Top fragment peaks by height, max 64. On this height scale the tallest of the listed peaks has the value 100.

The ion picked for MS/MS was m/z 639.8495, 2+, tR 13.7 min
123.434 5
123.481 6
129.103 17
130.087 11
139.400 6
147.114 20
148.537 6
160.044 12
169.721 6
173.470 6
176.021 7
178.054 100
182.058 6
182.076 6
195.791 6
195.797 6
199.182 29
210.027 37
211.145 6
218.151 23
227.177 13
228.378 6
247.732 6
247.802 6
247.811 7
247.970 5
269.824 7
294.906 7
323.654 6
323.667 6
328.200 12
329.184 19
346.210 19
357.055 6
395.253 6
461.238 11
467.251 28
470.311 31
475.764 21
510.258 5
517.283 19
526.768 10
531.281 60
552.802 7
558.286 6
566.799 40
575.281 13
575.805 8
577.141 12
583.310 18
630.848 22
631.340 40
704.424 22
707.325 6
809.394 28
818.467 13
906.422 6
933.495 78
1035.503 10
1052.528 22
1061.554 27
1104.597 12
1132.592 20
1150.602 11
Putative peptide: ILSRPHNDQAK
Probability correct: 99%
Lower-ranked matches: -
Chemical formula: C54H91N19O17
Calculated monoisotopic mass: 1277.6840 Da
Mass error: +0.3 ppm
Share of listed intensity explained: 64%
Cleavages seen: 8 of 10
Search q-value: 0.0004
Organism: Kuenenia stuttgartiensis
Order taken from the database: S3-R4, P5-H6
Ion assignments:
* 933.495 = b(8)+
* 531.281 = b(9)++
* 566.799 = b(10)++
* 631.340 = precursor-NH3++
* 470.311 = b(4)+
* 199.182 = a(2)+
* 467.251 = b(8)++
* 809.394 = y(7)+
* 1061.554 = b(9)+
* 218.151 = y(2)+
* 630.848 = precursor-H2O++
* 704.424 = b(6)+
* 1052.528 = y(9)+
* 1132.592 = b(10)+
* 147.114 = y(1)+
* 346.210 = y(3)+
* 329.184 = y(3)-NH3+
* 583.310 = y(10)++
* 129.103 = y(1)-H2O+
* 818.467 = b(7)+
* 227.177 = b(2)+
* 575.281 = y(5)+
* 328.200 = y(3)-H2O+
* 1104.597 = a(10)+
* 461.238 = y(4)+
* 130.087 = y(1)-NH3+
* 1035.503 = y(9)-NH3+
* 526.768 = y(9)++
* 558.286 = b(10)-NH3++

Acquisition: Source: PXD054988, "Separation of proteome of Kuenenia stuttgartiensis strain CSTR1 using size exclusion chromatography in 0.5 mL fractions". The sample was taken from Candidatus Kuenenia stuttgartensis. The sample: run type: fraction series; strain: CSTR1; material: cell extract; extract: size exclusion fraction F18 (0.5 mL); fraction: F18. Digestion enzyme: trypsin. Instrument used: Orbitrap Fusion. Fragmentation used: HCD.